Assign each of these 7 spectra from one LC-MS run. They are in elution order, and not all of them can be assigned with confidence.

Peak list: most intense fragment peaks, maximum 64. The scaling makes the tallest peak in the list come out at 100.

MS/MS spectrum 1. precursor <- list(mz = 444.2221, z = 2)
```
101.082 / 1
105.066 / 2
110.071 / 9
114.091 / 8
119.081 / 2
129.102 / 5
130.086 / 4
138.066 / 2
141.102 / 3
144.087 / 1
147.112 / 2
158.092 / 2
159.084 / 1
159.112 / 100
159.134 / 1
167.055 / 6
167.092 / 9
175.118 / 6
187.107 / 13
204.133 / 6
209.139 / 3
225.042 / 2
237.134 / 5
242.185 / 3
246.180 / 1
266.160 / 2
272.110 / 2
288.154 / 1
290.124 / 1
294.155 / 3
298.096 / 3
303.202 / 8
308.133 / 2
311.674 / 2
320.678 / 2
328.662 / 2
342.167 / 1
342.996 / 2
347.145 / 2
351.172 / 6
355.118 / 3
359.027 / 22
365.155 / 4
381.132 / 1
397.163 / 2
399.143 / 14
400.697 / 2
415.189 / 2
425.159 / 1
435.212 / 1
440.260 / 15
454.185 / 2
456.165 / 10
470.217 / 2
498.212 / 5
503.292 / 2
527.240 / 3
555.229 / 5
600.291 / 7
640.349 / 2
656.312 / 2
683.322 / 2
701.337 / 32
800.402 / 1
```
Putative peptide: SVTC[Carbamidomethyl]H[Carbamidomethyl]VK [70%] or another sequence or form [30%]
Assigned peaks:
110.071  H immonium
129.102  y1-18
130.086  y1-17
147.112  y1
159.112  a2
187.107  b2
246.180  y2
266.160  int(H[Carbamidomethyl]V-28)
288.154  b3
294.155  int(H[Carbamidomethyl]V)
342.167  y5-18^2
351.172  y5^2
355.118  int(C[Carbamidomethyl]H[Carbamidomethyl])
435.212  p-18^2
440.260  y3
454.185  int(C[Carbamidomethyl]H[Carbamidomethyl]V)
456.165  int(TC[Carbamidomethyl]H[Carbamidomethyl])
555.229  int(VTC[Carbamidomethyl]H[Carbamidomethyl])
600.291  y4
683.322  y5-18
701.337  y5
800.402  y6

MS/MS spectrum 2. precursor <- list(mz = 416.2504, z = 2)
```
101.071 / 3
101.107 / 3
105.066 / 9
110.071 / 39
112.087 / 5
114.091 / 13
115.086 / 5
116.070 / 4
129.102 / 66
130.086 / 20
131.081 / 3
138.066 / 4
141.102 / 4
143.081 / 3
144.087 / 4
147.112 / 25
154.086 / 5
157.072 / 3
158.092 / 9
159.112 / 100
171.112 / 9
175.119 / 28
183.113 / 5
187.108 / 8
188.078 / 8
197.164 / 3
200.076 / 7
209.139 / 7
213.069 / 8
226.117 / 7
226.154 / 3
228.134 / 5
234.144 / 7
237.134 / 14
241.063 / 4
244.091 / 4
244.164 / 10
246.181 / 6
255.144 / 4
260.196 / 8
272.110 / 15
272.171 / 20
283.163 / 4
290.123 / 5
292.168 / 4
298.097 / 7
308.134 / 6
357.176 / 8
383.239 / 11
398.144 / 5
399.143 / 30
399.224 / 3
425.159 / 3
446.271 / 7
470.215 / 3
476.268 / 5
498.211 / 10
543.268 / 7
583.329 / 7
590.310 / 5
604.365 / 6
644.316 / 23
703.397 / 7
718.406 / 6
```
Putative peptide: KLNEISK [75%] or KLNESLK [10%] or LNKSELK [10%]
Assigned peaks, assuming the first:
101.107  a1
129.102  y1-18
130.086  y1-17
147.112  y1
234.144  y2
476.268  y4
590.310  y5
703.397  y6

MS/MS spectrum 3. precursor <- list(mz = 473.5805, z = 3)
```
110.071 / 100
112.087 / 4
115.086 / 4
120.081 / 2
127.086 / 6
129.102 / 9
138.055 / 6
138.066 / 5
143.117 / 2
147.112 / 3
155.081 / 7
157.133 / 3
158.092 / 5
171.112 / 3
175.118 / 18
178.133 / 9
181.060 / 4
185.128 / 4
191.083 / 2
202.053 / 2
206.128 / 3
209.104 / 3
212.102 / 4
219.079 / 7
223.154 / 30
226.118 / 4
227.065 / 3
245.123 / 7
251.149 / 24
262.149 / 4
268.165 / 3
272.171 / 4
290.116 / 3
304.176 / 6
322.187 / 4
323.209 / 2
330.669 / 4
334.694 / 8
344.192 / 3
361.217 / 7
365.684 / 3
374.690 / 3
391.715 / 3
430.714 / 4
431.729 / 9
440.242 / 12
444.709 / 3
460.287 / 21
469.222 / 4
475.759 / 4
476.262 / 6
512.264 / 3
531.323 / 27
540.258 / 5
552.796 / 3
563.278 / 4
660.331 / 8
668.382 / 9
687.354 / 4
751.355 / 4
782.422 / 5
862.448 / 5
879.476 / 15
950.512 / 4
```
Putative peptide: HLAM[Oxidation]APNHAVVSR [99%]
PTMs: oxidation on M4
Intensity explained: 79%
Protein match: Lactotransferrin (LTF, P02788)
Location: 609-621
Order not fixed by the main ion series: H1-L2
Assigned peaks:
110.071  H immonium
112.087  R-17 immonium
143.117  int(AV-28)
157.133  int(LA-28)
158.092  y1-17
171.112  int(AV)
175.118  y1
185.128  int(LA)
191.083  int(AM[Oxidation]-28)
209.104  int(HA)
212.102  int(PN)
219.079  int(AM[Oxidation])
223.154  a2
245.123  y2-17
251.149  b2
262.149  y2
290.116  int(AM[Oxidation]A)
304.176  b3-18
322.187  b3
334.694  y6^2
344.192  y3-17
361.217  y3
391.715  y7^2
431.729  y8-17^2
440.242  y8^2
444.709  b8^2
460.287  y4
469.222  b4
475.759  y9^2
476.262  b5-64
512.264  a5
531.323  y5
540.258  b5
668.382  y6
687.354  b7-64
751.355  b7
782.422  y7
862.448  y8-17
879.476  y8
950.512  y9

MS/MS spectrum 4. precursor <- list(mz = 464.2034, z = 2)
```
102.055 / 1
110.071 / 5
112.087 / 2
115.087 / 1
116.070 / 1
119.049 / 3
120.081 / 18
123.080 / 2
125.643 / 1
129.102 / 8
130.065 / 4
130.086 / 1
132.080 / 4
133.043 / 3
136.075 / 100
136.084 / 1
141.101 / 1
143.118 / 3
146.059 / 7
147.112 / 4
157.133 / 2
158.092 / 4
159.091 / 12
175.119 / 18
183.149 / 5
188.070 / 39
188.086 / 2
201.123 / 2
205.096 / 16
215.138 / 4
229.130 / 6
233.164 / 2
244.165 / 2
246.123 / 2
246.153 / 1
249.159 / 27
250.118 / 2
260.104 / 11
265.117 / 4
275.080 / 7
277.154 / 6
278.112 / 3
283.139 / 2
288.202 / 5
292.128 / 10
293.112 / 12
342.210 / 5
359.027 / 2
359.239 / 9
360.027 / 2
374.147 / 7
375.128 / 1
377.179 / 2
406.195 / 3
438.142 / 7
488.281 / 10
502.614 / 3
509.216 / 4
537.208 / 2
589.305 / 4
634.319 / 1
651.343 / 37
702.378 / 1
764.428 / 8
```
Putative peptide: VC[Carbamidomethyl]NYVSW [50%] or another sequence or form [50%]
Assigned peaks:
133.043  C(cam) immonium
136.075  Y immonium
159.091  W immonium
205.096  y1
260.104  b2
292.128  y2
374.147  b3
377.179  int(NYV)
438.142  int(C[Carbamidomethyl]NY)
509.216  a4
537.208  b4

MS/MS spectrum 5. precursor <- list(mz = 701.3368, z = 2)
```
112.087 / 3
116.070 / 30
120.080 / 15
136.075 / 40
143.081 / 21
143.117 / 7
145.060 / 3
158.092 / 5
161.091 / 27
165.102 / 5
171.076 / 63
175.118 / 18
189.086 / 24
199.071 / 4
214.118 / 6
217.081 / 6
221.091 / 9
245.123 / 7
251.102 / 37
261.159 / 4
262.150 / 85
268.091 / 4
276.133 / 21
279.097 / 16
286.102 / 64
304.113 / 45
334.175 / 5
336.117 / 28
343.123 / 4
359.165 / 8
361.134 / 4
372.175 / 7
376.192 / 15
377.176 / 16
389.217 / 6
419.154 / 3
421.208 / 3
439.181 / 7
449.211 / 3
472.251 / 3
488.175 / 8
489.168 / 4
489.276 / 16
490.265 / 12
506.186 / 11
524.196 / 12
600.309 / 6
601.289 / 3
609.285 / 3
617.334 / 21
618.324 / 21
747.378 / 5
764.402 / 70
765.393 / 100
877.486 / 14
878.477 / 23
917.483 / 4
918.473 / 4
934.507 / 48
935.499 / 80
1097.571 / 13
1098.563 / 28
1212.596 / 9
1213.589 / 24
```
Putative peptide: STDYGIFQINSR with an M+1 precursor [80%] or STDYGIFQIN[Deamidated]SR [5%] or another sequence or form [15%]
Protein match: Lysozyme C (LYZ, P61626)
Location: 69-80
Assigned peaks, assuming the first:
112.087  R-17 immonium
120.080  F immonium
136.075  Y immonium
158.092  y1-17
161.091  a2
171.076  b2-18
175.118  y1
189.086  b2
199.071  int(TD-18)
217.081  int(TD)
221.091  int(YG)
245.123  y2-17
251.102  int(DY-28)
261.159  int(IF)
262.150  y2
276.133  int(FQ)
279.097  int(DY)
286.102  b3-18
304.113  b3
334.175  int(YGI)
336.117  int(DYG)
359.165  y3-17
376.192  y3
389.217  int(IFQ)
472.251  y4-17
489.276  y4
506.186  b5-18
524.196  b5
600.309  y5-17
617.334  y5
747.378  y6-17
764.402  y6
877.486  y7
917.483  y8-17
934.507  y8
1097.571  y9
1212.596  y10
1213.589  y10 13C

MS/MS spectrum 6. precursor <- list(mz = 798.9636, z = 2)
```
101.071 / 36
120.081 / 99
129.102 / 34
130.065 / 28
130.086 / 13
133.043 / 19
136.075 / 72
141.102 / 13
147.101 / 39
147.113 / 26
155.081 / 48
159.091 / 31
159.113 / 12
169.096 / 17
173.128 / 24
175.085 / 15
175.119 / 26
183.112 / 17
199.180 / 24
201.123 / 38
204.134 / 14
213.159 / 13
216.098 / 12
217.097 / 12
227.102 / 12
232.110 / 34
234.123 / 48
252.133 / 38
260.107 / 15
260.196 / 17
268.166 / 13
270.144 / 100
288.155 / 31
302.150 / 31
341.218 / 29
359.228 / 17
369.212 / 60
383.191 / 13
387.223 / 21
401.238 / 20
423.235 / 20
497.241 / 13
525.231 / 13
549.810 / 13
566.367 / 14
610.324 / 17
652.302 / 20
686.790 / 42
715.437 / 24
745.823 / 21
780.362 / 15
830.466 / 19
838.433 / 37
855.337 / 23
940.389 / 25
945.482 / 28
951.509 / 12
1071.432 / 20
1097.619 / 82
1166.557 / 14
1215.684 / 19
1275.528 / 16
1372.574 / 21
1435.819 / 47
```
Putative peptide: VTSVIPGLN[Deamidated]NIIDIK [90%] or VTSVIPGLNN[Deamidated]IIDIK [5%]
These differ only in where the modification sits.
PTMs: deamidation on N9
Intensity explained: 34%
Protein match: BPI fold-containing family A member 1 (BPIFA1, Q9NP55)
Location: 95-109
Order not fixed by the main ion series: V1-T2, P6-L8, N10-D13
Assigned peaks, assuming the first:
129.102  y1-18
130.086  y1-17
147.113  y1
173.128  a2
183.112  b2-18
201.123  b2
260.196  y2
268.166  int(IPG)
270.144  b3-18
288.155  b3
341.218  int(NII)
359.228  a4
369.212  b4-18
383.191  int(PGLN[Deamidated])
387.223  b4
401.238  int(TSVI)
715.437  y6
830.466  y7
1097.619  y10

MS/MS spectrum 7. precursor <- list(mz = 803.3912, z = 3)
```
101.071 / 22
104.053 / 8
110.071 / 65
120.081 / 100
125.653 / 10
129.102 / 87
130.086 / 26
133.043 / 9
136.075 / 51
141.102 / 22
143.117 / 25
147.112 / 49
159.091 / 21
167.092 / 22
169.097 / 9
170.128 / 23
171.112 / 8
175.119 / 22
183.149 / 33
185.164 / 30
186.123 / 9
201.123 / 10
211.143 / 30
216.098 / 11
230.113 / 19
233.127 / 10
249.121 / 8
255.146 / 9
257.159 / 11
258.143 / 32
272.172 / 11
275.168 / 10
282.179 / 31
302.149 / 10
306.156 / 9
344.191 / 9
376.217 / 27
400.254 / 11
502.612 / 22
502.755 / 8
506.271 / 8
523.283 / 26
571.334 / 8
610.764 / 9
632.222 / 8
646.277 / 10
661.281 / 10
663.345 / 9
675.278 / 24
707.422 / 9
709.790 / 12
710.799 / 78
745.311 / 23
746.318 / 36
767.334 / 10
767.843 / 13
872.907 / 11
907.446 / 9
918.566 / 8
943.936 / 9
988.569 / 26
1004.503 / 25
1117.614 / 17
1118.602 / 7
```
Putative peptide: KGETFSC[Carbamidomethyl]MVGH[Carbamidomethyl]EALPLAFTQK [15%] or KGE[Carbamidomethyl]TFSC[Carbamidomethyl]MVGHEALPLAFTQK [5%] or KGETFSC[Carbamidomethyl]M[Carbamidomethyl]VGHEALPLAFTQK [5%] or [Carbamidomethyl]-KGETFSC[Carbamidomethyl]MVGHEALPLAFTQK [5%] or another sequence or form [70%]
These differ only in where the modification sits.
Assigned peaks, assuming the first:
101.071  Q immonium
104.053  M immonium
110.071  H immonium
120.081  F immonium
129.102  y1-18
130.086  y1-17
133.043  C(cam) immonium
147.112  y1
169.097  b2-17
183.149  int(LP-28)
186.123  b2
211.143  int(LP)
230.113  int(TQ)
249.121  int(TF)
257.159  y2-18
258.143  y2-17
275.168  y2
282.179  int(ALP)
376.217  y3
523.283  y4
646.277  b11^2
710.799  b12^2
746.318  b13^2
988.569  y9
1117.614  y10

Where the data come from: Species in the dataset: Mycobacterium tuberculosis and Homo sapiens. Proteomic survey of sputum and blood plasma from people with active tuberculosis, latent tuberculosis and healthy individuals, aiming to find biomarkers that distinguish infection outcomes. Sample details: extract: FASP tryptic digest. The peptides result from digestion with trypsin. Instrument used: Q Exactive. Fragmentation used: HCD.